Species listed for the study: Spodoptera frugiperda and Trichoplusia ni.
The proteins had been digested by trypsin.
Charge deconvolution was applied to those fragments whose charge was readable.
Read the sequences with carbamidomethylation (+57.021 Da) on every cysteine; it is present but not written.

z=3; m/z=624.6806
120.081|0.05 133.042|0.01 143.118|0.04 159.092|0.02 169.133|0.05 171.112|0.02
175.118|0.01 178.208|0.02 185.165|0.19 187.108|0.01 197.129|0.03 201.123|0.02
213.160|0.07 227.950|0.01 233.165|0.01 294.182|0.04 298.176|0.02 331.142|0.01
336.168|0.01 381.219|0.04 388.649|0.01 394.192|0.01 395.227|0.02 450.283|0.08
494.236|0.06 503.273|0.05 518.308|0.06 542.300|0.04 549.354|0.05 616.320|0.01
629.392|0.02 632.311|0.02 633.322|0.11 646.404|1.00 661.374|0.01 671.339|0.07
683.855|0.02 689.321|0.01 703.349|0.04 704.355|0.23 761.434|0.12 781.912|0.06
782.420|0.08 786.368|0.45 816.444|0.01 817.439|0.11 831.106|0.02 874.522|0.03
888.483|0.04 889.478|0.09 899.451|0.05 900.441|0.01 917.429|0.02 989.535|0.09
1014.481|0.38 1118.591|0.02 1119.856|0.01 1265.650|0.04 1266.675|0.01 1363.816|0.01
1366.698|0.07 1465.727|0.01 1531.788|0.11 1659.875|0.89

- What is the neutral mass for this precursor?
  1871.020 Da, found by subtracting 1.00728 from the m/z and multiplying the difference by 3.

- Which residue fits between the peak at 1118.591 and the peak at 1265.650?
  The two peaks differ by 147.059; this matches phenylalanine (F), residue mass 147.068.

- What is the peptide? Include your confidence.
  1) IVPPVTFEDIDPVFRK | 99%

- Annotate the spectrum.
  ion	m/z
y3	450.283
y4	549.354
y5	646.404
y6	761.434
y6^2+	381.219
y7	874.522
y8	989.535
y9	1118.591
y10	1265.650
y10^2+	633.322
y11	1366.698
y11^2+	683.855
y13^2+	781.912
y14	1659.875
b2	213.160
a2	185.165
internal VP-CO	169.133
internal VP	197.129
internal VT	201.123
internal VPP	294.182
internal PVT	298.176
internal PPVT	395.227
internal PPVTF	542.300
internal PPVTFE	671.339
F immonium	120.081
y13^2+ M+1	782.420

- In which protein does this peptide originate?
  Protein fem-1 homolog CG6966 isoform X1 (LOC113503381, A0A7E5WJZ2, Trichoplusia ni), residues 429 to 444.

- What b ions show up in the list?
  b2.